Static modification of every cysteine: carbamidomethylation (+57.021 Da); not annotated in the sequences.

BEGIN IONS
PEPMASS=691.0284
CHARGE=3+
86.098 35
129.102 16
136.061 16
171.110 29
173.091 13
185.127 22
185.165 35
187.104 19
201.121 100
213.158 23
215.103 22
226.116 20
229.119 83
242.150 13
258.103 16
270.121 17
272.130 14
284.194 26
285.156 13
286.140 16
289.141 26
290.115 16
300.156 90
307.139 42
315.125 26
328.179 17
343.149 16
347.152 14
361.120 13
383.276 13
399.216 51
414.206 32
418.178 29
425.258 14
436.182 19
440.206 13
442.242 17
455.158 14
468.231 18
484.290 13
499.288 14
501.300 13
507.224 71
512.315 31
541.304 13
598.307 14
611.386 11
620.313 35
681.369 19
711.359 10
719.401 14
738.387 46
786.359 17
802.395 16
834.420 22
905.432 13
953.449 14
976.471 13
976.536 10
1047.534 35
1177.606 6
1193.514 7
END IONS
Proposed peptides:
1) DIAVLVAENVAAADVLAECK (99%)
PTMs: only the fixed ones
Mass error: -1.6 ppm
Share of listed intensity explained: 57%
Measured neutral mass: 2070.063 Da
Stretches of unproven order: D1-I2, A7-V10, A13-V15, C19-K20
Fragment assignments:
307.139 → y2
436.182 → y3
507.224 → y4
620.313 → y5
905.432 → y8
976.471 → y9
1047.534 → y10
229.119 → b2
300.156 → b3
399.216 → b4
512.315 → b5
611.386 → b6
129.102 → y1-H2O
290.115 → y2-NH3
418.178 → y3-H2O
201.121 → a2
185.127 → int. IA
185.165 → int. VL-CO
213.158 → int. VL
215.103 → int. DV
242.150 → int. VAA
285.156 → int. NVA
286.140 → int. ADV
361.120 → int. AEC
86.098 → imm(L/I)

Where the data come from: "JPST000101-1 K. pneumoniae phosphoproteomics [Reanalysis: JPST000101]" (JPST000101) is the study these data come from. The sample is from Klebsiella pneumoniae. Experimental condition: extract: phosphopeptide enrichment. Digestion protease: trypsin. The experiment used TripleTOF 5600 as its mass spectrometer.